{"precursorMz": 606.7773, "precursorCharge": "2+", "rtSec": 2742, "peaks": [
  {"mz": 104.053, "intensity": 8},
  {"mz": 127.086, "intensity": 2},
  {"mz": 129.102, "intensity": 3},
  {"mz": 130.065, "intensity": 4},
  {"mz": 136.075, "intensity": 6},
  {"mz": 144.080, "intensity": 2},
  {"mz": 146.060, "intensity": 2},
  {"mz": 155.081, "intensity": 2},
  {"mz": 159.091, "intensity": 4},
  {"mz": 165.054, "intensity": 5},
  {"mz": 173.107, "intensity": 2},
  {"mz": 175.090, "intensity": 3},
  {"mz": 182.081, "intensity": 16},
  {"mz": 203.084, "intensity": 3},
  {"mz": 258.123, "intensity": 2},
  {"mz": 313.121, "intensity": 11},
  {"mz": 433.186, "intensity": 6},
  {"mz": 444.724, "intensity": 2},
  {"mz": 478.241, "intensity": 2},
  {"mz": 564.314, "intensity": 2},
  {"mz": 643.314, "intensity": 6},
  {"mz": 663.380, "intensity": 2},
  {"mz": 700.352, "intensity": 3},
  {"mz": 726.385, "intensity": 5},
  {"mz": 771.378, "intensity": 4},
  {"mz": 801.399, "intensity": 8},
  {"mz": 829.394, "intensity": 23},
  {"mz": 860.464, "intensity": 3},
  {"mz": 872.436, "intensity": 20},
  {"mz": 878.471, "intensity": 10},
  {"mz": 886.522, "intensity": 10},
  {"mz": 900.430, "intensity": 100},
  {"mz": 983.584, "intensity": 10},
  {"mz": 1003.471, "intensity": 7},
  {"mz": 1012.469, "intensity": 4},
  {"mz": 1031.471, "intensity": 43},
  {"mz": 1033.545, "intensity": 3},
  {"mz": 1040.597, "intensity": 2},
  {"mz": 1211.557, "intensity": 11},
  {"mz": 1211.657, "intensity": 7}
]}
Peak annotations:
M immonium: 104.053
Y immonium: 136.075
W immonium: 159.091
int. AM-CO: 175.090
y1: 182.081
int. AM: 203.084
int. AW: 258.123
y2: 313.121
b6: 643.314
a7: 801.399
b7: 829.394
a8: 872.436
b8: 900.430
a9: 1003.471
y8: 1012.469
b9: 1031.471
Putative peptide: AEQRSAWAMY
Confidence: secure, 99%
Mods: none
Molecular formula: C53H77N15O16S
Precursor mass error: +0.6 ppm
Share of listed intensity explained: 72%
Bonds covered: 5 of 9
Protein: Large subunit GTPase 1 homolog (LSG1, Q9H089)
Species: Homo sapiens

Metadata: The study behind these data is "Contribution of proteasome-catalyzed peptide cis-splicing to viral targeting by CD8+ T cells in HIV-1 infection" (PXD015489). organism=Homo sapiens. The sample: strain: C8166; material: T cell line cells; treatment: HIV-1 IIIB infection; extract: HLA class I-bound peptides (W6/32 immunoprecipitation). Prep note: protease digestion skipped. Data were collected on Orbitrap Fusion Lumos.